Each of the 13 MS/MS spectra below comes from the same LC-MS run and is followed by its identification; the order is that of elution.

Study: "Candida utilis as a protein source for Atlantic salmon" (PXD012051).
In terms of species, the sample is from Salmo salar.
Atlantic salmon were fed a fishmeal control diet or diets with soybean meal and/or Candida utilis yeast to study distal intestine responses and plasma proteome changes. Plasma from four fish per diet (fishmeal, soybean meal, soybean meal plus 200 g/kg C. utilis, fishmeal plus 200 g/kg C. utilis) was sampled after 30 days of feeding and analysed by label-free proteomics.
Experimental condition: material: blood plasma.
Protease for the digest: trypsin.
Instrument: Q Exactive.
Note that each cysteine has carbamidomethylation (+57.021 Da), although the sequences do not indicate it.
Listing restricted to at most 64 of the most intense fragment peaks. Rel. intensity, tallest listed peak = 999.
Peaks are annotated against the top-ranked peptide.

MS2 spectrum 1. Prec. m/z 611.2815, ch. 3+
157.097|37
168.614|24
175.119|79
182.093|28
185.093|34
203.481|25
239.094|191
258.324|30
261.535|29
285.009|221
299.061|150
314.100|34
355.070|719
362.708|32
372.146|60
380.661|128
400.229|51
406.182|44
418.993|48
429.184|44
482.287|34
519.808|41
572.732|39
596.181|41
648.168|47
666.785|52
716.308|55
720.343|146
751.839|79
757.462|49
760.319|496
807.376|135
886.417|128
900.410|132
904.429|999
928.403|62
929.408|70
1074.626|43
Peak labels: y9 904.429; b6 760.319; y7 720.343; y8 807.376; a8 900.410; y9-H2O 886.417; b6^2 380.661; y1 175.119; b8 M+1 929.408; b8 928.403; b6-NH3^2 372.146; b7^2 429.184; y3 406.182; internal PS-CO 157.097; internal PS 185.093
Candidates:
1. SRQCNNPAPSSGGIACR - 0.90
Chemical formula: C70H118N28O26S2
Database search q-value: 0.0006
Precursor neutral mass: 1830.823 Da

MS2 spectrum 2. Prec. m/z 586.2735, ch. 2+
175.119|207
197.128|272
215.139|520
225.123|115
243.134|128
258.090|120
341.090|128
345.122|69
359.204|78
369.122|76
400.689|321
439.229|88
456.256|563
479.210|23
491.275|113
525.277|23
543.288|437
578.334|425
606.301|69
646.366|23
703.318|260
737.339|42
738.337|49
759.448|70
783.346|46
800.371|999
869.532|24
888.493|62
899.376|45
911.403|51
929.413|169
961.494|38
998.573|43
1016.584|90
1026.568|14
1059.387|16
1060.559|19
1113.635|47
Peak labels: y7 800.371; y4 456.256; a2 215.139; y5 543.288; y7^2 400.689; y6 703.318; y1 175.119; y8 929.413; b2 243.134; internal PC 258.090; b2-H2O 225.123; y4-NH3 439.229; y3 359.204; internal PCS 345.122; y8-H2O 911.403; y7-NH3 783.346; y5-H2O 525.277
Candidates:
1. EIEPCSPPSR - 0.99
Chemical formula: C48H78N14O18S
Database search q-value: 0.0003
Precursor neutral mass: 1170.532 Da

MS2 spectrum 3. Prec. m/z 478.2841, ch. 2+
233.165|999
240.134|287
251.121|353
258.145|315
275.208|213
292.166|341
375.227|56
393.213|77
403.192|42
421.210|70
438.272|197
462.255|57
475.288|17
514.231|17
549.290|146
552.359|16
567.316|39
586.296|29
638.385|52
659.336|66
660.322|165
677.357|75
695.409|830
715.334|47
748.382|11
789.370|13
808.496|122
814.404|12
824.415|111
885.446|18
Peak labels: a2 233.165; y6 695.409; internal YK 292.166; internal IGS 258.145; internal IGS-H2O 240.134; y2 275.208; y3 438.272; y7 808.496; internal GSIY 421.210; y5 638.385
Candidates:
1. FIGSIYKK - 0.99
Chemical formula: C47H74N10O11
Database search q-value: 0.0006
Precursor neutral mass: 954.554 Da

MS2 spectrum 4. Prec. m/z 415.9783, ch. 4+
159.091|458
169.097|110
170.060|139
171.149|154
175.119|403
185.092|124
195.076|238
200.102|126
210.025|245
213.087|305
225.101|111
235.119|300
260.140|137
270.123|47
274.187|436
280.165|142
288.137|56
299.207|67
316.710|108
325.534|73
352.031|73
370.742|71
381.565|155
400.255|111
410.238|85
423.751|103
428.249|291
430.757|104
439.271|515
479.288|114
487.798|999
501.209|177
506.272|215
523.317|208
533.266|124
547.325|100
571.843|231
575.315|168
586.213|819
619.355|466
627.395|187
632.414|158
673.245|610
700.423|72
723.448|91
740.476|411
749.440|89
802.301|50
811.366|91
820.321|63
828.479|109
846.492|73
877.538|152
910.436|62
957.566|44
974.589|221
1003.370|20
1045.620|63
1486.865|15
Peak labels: y8^2 487.798; y7^2 439.271; immonium W 159.091; y6 740.476; y10^2 571.843; y8 974.589; y9^2 523.317; y5 627.395; b5-H2O 501.209; y10^3 381.565; y7 877.538; y8-NH3^2 479.288; y7-NH3^2 430.757; y6-NH3 723.448; y8^3 325.534; internal PHIRPV 700.423; y6^2 370.742; y9 1045.620; y8-NH3 957.566
Candidates:
1. SGTWSPAPHIRPVQK - 0.90
Chemical formula: C75H117N23O20
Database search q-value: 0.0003
Precursor neutral mass: 1659.884 Da

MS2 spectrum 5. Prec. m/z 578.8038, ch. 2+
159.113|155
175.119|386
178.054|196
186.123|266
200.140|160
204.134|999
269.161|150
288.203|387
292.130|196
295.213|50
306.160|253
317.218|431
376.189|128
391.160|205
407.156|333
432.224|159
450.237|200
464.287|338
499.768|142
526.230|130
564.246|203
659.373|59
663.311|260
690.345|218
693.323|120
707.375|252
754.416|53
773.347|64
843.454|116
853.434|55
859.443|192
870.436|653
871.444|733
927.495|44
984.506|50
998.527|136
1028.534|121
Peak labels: y2 204.134; y7 870.436; y3 317.218; y4 464.287; internal YQD 407.156; y2-H2O 186.123; y6 707.375; y6-NH3 690.345; internal QDF 391.160; b4 450.237; internal YQ 292.130; b4-H2O 432.224; b3-H2O 269.161; y8^2 499.768; y8 998.527; internal DFL 376.189; b6 693.323
Candidates:
1. GTKYQDFLGK - 0.99
Chemical formula: C53H81N13O16
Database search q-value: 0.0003
Precursor neutral mass: 1155.593 Da

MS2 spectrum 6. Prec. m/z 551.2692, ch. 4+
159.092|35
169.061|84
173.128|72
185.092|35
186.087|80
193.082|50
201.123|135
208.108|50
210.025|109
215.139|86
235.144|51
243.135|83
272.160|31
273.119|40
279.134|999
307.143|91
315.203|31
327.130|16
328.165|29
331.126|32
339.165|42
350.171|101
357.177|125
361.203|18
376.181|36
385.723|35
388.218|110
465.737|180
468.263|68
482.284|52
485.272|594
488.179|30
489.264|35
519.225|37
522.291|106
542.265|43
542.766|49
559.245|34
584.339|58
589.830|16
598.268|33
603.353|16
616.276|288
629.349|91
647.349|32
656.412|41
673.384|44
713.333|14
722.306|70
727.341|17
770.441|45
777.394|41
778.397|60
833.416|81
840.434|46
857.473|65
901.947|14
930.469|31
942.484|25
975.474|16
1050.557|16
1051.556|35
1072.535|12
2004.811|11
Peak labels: y5 485.272; y4 388.218; b2-NH3 169.061; b2 186.087; y6 584.339; internal PPGS 339.165; b3 273.119; internal SQD 331.126; y7^2 361.203; y10 1050.557; y11^2 589.830
Candidates:
1. ANSQDMETFKTEVHVPPGSK - 0.90
Chemical formula: C94H148N26O33S
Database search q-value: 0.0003
Precursor neutral mass: 2201.048 Da

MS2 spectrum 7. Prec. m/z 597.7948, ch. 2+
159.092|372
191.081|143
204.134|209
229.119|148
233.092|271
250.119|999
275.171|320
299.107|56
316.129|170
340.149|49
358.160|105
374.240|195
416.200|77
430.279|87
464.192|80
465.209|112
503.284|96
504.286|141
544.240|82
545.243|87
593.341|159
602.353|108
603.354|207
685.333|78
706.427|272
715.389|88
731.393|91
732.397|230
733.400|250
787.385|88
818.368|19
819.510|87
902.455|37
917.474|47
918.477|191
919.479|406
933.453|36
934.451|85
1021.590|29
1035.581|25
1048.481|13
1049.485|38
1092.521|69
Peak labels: a2 250.119; immonium W 159.092; y3 275.171; y2 204.134; y4 374.240; y6 602.353; internal EVE 358.160; y5 503.284; y7 731.393; internal WEVE 544.240; b3 464.192; internal EVE-H2O 340.149; y8 917.474; b9 1048.481
Candidates:
1. NYWEVEVAGK - 0.99
Chemical formula: C55H79N13O17
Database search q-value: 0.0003
Precursor neutral mass: 1193.575 Da

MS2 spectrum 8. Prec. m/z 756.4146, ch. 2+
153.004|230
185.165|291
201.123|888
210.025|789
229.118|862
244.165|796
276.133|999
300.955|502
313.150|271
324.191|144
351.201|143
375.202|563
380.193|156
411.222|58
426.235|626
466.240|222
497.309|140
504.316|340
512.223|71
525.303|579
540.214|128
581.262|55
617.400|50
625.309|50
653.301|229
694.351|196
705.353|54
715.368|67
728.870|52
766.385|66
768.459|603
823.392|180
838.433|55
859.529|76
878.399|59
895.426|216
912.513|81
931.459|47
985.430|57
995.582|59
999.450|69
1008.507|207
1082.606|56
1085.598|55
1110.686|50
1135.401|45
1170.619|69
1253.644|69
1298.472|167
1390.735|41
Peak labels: y4 504.316; b6 653.301; b8 895.426; b9 1008.507; b5 540.214; y7 859.529; a5 512.223; b7 766.385; b8-NH3 878.399; y5 617.400
Candidates:
1. NSNSHIIELPFIK - 0.90
Chemical formula: C69H110N18O20
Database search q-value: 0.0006
Precursor neutral mass: 1510.815 Da

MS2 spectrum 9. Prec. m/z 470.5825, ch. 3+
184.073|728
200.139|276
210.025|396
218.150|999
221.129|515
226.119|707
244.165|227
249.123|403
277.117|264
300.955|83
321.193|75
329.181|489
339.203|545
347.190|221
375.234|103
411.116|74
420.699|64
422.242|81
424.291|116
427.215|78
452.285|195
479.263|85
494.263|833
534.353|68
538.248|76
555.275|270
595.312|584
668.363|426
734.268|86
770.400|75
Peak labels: y2 218.150; y4 494.263; internal PQ 226.119; y5 595.312; b3 339.203; internal FT-CO 221.129; y3-H2O 329.181; b6 668.363; internal FT 249.123; y2-H2O 200.139; internal PQLTD 555.275; internal FE 277.117; y3 347.190; b4 452.285; a4 424.291; b3-H2O 321.193; y7-NH3^2 420.699
Candidates:
1. IPQLTDFTFEAK - 0.99
Chemical formula: C66H100N14O20
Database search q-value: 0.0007
Precursor neutral mass: 1408.726 Da

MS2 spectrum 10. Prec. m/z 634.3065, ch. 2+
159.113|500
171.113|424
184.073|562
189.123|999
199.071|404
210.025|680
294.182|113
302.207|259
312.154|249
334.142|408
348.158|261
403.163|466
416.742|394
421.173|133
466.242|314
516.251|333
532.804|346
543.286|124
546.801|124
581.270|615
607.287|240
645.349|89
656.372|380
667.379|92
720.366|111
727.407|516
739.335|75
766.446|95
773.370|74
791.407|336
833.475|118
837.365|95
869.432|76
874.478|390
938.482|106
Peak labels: y2 189.123; a2 159.113; b4-H2O 403.163; y2-H2O 171.113; b3 334.142; b5-H2O 516.251; internal M[Oxidation]SL 348.158; y3 302.207; b4 421.173; b8 837.365; b8-CH4SO 773.370
Candidates:
1. SVM[Oxidation]SLTDSELGL - 0.90
Chemical formula: C52H90N12O22S
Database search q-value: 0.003
Precursor neutral mass: 1266.598 Da

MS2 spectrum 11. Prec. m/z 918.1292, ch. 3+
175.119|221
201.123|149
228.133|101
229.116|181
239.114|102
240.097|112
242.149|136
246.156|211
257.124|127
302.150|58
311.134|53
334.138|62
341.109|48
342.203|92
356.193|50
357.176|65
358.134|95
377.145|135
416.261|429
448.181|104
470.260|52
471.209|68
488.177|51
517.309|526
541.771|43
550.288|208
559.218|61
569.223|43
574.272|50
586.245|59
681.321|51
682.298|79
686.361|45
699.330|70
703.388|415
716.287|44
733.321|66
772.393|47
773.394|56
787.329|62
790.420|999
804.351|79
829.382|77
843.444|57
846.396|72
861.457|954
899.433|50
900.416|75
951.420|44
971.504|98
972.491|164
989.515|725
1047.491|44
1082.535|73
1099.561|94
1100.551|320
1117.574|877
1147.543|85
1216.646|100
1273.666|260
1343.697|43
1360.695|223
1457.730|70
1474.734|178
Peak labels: y7 790.420; y8 861.457; y10 1117.574; y9 989.515; y5 517.309; y4 416.261; y6 703.388; y10-NH3 1100.551; y12 1273.666; y13 1360.695; y1 175.119; y2 246.156; y10-H2O^2 550.288; b2 229.116; y14 1474.734; y9-NH3 972.491; a2 201.123; internal LQ 242.149; internal NDF 377.145; internal QQ 257.124; internal NDFA 448.181; internal LN 228.133; y11 1216.646; y9-H2O 971.504; internal QND 358.134; y10-H2O 1099.561; b3 342.203; b10-H2O 1147.543; b6-NH3 682.298; b8-NH3 900.416; b7 846.396; b6 699.330; internal DLQ 357.176; internal DFA 334.138; y8-H2O 843.444; y7-NH3 773.394; b4 470.260; b6-H2O 681.321; internal LQN 356.193; b8-H2O 899.433; y6-NH3 686.361
Candidates:
1. IDLQNDFAFTLNSGVQQASWTGLAR - 0.99
Chemical formula: C122H186N34O39
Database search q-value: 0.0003
Precursor neutral mass: 2751.366 Da

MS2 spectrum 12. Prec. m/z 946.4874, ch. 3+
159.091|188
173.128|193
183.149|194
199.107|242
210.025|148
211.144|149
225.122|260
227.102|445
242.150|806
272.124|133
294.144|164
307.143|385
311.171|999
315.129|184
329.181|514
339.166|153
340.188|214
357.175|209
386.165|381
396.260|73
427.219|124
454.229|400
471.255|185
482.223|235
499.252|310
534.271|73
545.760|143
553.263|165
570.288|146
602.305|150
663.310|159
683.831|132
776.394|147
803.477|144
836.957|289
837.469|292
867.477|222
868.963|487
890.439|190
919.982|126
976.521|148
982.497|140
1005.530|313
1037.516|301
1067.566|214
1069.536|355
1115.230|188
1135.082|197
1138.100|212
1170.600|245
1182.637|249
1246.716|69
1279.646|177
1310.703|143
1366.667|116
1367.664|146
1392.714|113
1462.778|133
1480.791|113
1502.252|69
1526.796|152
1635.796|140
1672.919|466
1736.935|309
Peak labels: y15^2 868.963; y15-CH4SO 1672.919; b4 386.165; y9 1069.536; y9-CH4SO 1005.530; b5 499.252; y15 1736.935; y10 1182.637; b5-NH3 482.223; y7 867.477; internal ENI 357.175; a5 471.255; internal AEN 315.129; b6-NH3 553.263; internal ENI-H2O 339.166; y13 1526.796; b6 570.288; y7-CH4SO 803.477; y11 1310.703; y8 982.497; b3 272.124; b18-NH3^2 919.982; internal DLTP 427.219; y11-CH4SO 1246.716
Candidates:
1. AAENIAAMDLTPITDKLSDSVM[Oxidation]FVLR - 0.90
Chemical formula: C123H205N31O41S2
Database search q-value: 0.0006
Precursor neutral mass: 2836.440 Da

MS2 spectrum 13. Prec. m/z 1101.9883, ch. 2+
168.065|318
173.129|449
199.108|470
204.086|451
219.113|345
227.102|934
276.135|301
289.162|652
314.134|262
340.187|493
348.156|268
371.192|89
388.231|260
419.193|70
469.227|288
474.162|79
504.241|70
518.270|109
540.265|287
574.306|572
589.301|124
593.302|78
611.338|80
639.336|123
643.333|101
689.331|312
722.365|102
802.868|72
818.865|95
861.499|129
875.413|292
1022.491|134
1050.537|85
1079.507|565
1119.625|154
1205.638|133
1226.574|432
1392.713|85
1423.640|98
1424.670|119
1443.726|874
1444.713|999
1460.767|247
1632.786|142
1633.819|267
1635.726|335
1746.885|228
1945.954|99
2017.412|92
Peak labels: y3 289.162; y5 574.306; y9 1079.507; y10 1226.574; b2 219.113; y14-CH4SO 1635.726; y6 689.331; b3 276.135; y7 875.413; y9^2 540.265; y4 388.231; y8 1022.491; internal PDNM[Oxidation] 474.162; b5 504.241
Candidates:
1. AFGIDPDNM[Oxidation]FGFWDWVGGR - 0.99
Chemical formula: C103H135N25O28S
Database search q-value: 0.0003
Precursor neutral mass: 2201.962 Da